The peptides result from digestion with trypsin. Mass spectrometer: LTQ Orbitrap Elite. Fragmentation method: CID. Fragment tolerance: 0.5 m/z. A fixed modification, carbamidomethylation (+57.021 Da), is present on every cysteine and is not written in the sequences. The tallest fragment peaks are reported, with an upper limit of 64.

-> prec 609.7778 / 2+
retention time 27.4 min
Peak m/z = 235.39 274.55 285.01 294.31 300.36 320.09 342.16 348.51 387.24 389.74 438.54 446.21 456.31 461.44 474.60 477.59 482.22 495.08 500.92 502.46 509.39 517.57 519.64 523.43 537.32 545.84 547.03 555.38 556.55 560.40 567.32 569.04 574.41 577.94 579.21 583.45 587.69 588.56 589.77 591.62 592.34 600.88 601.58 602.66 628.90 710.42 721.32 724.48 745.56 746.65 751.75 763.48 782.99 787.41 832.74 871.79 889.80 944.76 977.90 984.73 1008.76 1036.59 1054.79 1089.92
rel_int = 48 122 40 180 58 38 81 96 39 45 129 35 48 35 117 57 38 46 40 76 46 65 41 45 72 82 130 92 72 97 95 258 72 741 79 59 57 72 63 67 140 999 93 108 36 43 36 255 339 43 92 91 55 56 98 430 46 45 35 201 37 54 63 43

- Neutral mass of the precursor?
  1217.541 Da, obtained as 2 × (m/z − 1.00728).

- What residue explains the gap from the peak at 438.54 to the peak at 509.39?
  The residue mass of alanine (A) is 71.04, which matches the gap of 70.85.

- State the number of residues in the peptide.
  A total of 11 residues.

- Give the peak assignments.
  294.31 = y2 | 438.54 = y4 | 509.39 = y5 | 724.48 = y7 | 871.79 = y8 | 984.73 = y9 | 235.39 = b2 | 348.51 = b3 | 710.42 = b6 | 763.48 = b7-H2O | 600.88 = p-H2O++

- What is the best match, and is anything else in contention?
  M[+15.9949]SIM[+15.9949]NTAGSFK, probability 99%

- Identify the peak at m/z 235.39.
  mz=235.39; ion=b2; description=the first 2 residues (MS), charge 1+

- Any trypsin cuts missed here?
  Zero missed sites.